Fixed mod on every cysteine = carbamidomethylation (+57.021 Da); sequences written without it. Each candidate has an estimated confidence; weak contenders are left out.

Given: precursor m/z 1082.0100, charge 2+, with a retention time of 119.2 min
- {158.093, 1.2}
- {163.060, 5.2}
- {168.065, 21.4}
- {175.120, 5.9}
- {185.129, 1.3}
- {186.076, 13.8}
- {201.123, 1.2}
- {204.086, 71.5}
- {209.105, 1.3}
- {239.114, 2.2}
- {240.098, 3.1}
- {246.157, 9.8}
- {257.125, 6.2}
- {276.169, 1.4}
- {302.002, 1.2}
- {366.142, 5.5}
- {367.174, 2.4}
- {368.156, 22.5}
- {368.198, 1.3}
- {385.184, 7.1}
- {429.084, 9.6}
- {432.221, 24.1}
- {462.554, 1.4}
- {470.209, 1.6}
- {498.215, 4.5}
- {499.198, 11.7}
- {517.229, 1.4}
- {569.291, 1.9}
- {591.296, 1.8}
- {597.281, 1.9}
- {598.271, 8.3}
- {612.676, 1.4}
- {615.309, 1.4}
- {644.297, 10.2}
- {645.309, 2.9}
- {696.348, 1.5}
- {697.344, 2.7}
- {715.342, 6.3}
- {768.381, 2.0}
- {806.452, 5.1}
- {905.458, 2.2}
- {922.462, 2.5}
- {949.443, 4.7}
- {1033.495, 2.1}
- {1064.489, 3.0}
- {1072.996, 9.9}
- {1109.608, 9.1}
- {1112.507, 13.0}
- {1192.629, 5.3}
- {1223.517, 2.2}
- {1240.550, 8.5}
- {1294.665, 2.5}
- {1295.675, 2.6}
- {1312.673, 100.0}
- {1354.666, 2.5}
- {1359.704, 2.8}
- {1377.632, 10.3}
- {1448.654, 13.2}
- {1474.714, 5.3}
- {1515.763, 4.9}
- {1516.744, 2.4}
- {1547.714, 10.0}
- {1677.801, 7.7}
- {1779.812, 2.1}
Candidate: QQQMVVAHQYSFAPDGEAR as its M+1 isotope - 90%
Elemental formula: C93H140N28O30S
Calculated mass: 2161.0011 Da
Matched intensity: 41%
Protein: Tensin-3 (TNS3, Q68CZ2)
Location: 592-610
Neutral mass: 2162.005 Da (M+1 peak)
Order not shown by the fragments: M4-V5, S11-F12, P14-D15, G16-E17
Peak identities: 158.093 = y1-NH3 | 175.120 = y1 | 209.105 = int AH | 239.114 = b2-H2O | 240.098 = b2-NH3 | 246.157 = y2 | 257.125 = b2 | 367.174 = b3-H2O | 368.156 = b3-NH3 | 385.184 = b3 | 432.221 = y4 | 498.215 = b4-H2O | 499.198 = b4-NH3 | 597.281 = b5-H2O | 598.271 = b5-NH3 | 644.297 = y6 | 696.348 = b6-H2O | 697.344 = b6-NH3 | 715.342 = y7 | 768.381 = b7-NH3 | 922.462 = b8 | 949.443 = y9 | 1033.495 = b9-NH3 | 1072.996 = parent-NH3 2+ | 1112.507 = y10 | 1223.517 = y11-NH3 | 1240.550 = y11 | 1377.632 = y12 | 1448.654 = y13 | 1547.714 = y14

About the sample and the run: The sample was prepared from Homo sapiens. Sample details: material: eutopic endometrial stromal cells; method: SILAC spike-in standard, Q Exactive LC-MS/MS. Proteins were proteolysed with trypsin. The method of fragmentation was HCD.